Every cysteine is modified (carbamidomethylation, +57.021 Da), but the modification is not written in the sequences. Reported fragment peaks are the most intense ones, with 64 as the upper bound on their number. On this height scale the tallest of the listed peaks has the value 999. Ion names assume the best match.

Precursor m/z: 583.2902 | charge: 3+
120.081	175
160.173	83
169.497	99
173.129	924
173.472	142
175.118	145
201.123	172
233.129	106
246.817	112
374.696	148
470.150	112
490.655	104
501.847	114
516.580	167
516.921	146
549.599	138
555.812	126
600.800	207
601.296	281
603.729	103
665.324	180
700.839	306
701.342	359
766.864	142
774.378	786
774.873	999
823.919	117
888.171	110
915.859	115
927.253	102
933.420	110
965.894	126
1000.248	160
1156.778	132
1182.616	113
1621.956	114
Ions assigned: y1 at 175.118; y5²⁺ at 374.696; y9²⁺ at 600.800; y10²⁺ at 665.324; y11²⁺ at 700.839; y12²⁺ at 774.378; y13²⁺ at 823.919; b2 at 201.123; y7-NH3 at 933.420; a2 at 173.129; imm(F) at 120.081; y11²⁺ iso1 at 701.342; y12²⁺ iso1 at 774.873
Sequence: TVFAEHISDECKRR (confidence 99%)
Mods: only the fixed ones
Elemental formula: C73H118N24O24S
Precursor mass error: +0.9 ppm
Explained intensity: 61%
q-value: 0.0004
Source protein: Large ribosomal subunit protein uL3 (Rpl3, P27659)
Location: 104-117
Protein's organism: Mus musculus
Precursor neutral mass: 1746.849 Da

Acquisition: In terms of species, the sample is from Mus musculus. Conditions of this sample: strain: CD-1 IGS. Digestion protease: trypsin. Data acquired on Orbitrap Fusion.